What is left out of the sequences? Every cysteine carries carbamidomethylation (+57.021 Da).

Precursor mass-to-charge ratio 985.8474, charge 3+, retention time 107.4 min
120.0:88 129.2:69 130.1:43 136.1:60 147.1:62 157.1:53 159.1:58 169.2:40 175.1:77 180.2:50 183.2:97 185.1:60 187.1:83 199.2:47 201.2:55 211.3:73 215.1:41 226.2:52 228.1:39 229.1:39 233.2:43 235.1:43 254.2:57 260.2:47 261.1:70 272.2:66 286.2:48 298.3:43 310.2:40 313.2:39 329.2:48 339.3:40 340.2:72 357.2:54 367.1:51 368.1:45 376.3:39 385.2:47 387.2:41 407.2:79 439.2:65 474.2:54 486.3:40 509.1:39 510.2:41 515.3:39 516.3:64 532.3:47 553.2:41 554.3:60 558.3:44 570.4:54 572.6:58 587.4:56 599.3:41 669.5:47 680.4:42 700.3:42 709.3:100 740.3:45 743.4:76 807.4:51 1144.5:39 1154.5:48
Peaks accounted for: 147.1 y1 +K; 260.2 y2 +L; 516.3 y4 +E[Methyl]I; 587.4 y5 +A; 700.3 y6 +L; 187.1 b2 +SV; 515.3 b5 +NDV; 1144.5 b10; 743.4 b13(2+) +ILD; 159.1 a2
Peptide candidates:
1. SVNDVKEDEQILDIGDASAQQLAE[Methyl]ILK, probability 35%
2. anything else, probability 65%
Measured neutral mass: 2954.520 Da

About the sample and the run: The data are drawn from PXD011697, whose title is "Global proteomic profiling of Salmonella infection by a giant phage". The sample derives from Salmonella phage SPN3US. The proteins had been digested by trypsin. Measured on Orbitrap Fusion Lumos. Fragment m/z values are accurate only to about 0.5.